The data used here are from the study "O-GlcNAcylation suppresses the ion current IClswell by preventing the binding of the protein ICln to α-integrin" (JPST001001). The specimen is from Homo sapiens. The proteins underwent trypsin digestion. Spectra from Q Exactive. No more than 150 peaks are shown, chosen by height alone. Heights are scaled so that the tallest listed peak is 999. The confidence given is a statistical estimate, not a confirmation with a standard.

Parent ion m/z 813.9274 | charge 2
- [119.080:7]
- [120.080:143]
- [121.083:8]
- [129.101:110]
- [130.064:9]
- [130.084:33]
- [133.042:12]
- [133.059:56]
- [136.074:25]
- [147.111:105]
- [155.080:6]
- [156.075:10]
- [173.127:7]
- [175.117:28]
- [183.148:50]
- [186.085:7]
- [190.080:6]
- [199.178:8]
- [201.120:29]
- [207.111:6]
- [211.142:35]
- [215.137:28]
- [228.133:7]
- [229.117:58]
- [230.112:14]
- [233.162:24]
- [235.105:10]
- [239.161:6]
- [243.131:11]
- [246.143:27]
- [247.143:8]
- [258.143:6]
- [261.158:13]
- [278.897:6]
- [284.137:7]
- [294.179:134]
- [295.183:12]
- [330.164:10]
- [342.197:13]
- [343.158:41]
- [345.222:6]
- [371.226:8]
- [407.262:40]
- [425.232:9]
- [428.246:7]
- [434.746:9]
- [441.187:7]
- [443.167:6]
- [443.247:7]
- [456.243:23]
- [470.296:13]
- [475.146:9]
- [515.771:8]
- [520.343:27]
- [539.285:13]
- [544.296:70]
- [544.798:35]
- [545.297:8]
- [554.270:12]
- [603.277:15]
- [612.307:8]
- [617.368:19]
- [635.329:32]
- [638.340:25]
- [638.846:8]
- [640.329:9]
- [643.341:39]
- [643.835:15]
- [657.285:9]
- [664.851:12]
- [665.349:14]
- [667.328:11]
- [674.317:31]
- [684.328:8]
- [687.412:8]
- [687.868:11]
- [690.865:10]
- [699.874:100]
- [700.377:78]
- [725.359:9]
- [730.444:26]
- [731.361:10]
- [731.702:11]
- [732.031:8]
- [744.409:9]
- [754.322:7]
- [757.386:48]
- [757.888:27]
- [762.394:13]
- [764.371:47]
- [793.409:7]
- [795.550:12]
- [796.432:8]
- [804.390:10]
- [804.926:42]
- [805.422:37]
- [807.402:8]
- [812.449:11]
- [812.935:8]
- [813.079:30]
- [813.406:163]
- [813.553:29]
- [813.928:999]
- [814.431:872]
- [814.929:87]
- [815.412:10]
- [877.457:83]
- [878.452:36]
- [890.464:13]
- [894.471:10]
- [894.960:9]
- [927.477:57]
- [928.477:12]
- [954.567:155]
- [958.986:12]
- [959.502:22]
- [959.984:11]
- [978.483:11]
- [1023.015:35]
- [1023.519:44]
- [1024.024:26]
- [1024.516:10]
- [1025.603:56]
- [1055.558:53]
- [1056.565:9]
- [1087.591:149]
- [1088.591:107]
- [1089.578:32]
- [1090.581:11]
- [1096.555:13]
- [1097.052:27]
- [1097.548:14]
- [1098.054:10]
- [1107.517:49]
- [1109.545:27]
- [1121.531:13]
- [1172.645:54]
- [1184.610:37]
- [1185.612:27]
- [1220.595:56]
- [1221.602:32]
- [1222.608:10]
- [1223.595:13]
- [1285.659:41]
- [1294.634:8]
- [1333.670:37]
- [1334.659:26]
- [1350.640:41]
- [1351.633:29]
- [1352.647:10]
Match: LDLTEKDYEILFK, 99%
Modified residues: none
Elemental formula: C76H119N15O24
Theoretical neutral mass: 1625.8552 Da
Cleavages seen: 9 of 12
Protein: Gamma-glutamyl hydrolase (GGH, Q92820)
Location: 76-88
Taxon: Homo sapiens
Neutral mass: 1625.840 Da
Order not fixed by the main ion series: E5-K6, D7-E9
Peaks accounted for:
| m/z | ion |
|---|---|
| 120.080 | F immonium |
| 121.083 | F immonium M+1 |
| 129.101 | y1-H2O |
| 130.084 | y1-NH3 |
| 136.074 | Y immonium |
| 147.111 | y1 |
| 201.120 | a2 |
| 229.117 | b2 |
| 294.179 | y2 |
| 295.183 | y2 M+1 |
| 330.164 | int(DLT) |
| 342.197 | b3 |
| 407.262 | y3 |
| 425.232 | b4-H2O |
| 443.247 | b4 |
| 520.343 | y4 |
| 690.865 | y11-H2O++ |
| 699.874 | y11++ |
| 700.377 | y11++ M+1 |
| 757.386 | y12++ |
| 757.888 | y12++ M+1 |
| 804.926 | prec-H2O++ |
| 805.422 | prec-H2O++ M+1 |
| 813.928 | prec++ |
| 814.431 | prec++ M+1 |
| 814.929 | prec++ M+2 |
| 927.477 | y7 |
| 928.477 | y7 M+1 |
| 1107.517 | b9 |
| 1184.610 | y9 |
| 1185.612 | y9 M+1 |
| 1220.595 | b10 |
| 1221.602 | b10 M+1 |
| 1222.608 | b10 M+2 |
| 1285.659 | y10 |
| 1333.670 | b11 |